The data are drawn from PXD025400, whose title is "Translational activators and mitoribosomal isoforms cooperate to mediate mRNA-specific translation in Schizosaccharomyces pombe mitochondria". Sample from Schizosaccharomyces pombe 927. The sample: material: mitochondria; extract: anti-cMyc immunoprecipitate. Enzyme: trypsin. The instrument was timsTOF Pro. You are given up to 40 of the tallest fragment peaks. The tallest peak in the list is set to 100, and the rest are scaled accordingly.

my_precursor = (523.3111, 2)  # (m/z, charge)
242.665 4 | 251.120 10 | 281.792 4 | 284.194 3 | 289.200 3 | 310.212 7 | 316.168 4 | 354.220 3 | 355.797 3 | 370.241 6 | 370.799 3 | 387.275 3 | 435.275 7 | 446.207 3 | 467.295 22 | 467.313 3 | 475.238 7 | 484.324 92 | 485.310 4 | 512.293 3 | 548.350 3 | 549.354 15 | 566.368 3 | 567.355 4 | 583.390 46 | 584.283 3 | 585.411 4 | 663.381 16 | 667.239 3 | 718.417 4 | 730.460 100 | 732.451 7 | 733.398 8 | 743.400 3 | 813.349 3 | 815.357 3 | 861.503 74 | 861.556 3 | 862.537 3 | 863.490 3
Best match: ALMFVPLVR [confident, 99%]
Mods: none | Monoisotopic mass: 1044.6154 Da | Mass error: -7.4 ppm | Intensity explained: 73% | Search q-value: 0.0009 | Taxon: Schizosaccharomyces pombe | Neutral mass: 1044.608 Da
Identified fragments: 730.460 y(6) | 484.324 y(4) | 861.503 y(7) | 583.390 y(5) | 467.295 y(4)-NH3 | 475.238 internal MFVP | 310.212 internal VPL | 370.241 y(3)-NH3 | 242.665 y(4)++ | 316.168 b(3) | 387.275 y(3) | 566.368 y(5)-NH3